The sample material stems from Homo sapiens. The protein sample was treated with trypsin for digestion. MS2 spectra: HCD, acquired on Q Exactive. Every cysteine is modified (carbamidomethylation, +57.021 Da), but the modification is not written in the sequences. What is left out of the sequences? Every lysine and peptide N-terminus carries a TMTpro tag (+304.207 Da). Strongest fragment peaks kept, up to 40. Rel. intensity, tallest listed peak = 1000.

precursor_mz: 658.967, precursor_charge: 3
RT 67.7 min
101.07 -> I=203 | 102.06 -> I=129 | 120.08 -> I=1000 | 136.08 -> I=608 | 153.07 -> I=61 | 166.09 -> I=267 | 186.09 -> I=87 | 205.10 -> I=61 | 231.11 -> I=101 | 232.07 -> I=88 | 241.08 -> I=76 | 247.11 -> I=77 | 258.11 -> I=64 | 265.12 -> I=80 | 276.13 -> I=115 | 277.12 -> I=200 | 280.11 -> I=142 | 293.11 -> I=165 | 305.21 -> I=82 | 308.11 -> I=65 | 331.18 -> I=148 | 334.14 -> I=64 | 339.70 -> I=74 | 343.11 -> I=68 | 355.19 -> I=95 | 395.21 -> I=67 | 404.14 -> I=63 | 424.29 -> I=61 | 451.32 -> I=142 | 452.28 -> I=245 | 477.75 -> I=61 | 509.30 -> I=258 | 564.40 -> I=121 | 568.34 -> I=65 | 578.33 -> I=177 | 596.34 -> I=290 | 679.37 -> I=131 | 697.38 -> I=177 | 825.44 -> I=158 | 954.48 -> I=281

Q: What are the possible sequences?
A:
1. FGSTQEYEACFGQF, probability 99%

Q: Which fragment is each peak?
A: {"y1": 166.09, "b1": 452.28, "b2": 509.30, "b3": 596.34, "b4": 697.38, "b5": 825.44, "b6": 954.48, "y2-H2O": 276.13, "y2-NH3": 277.12, "y3-NH3": 334.14, "b3-H2O": 578.33, "b4-H2O": 679.37, "a1": 424.29, "a3": 568.34, "int(GQ)": 186.09, "int(FG)": 205.10, "int(AC)": 232.07, "int(QE)": 258.11, "int(EY-CO)": 265.12, "int(CF-CO)": 280.11, "int(EY)": 293.11, "int(CF)": 308.11, "immonium Q": 101.07, "immonium E": 102.06, "immonium F": 120.08, "immonium Y": 136.08, "tag ion": 305.21}

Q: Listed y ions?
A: y1.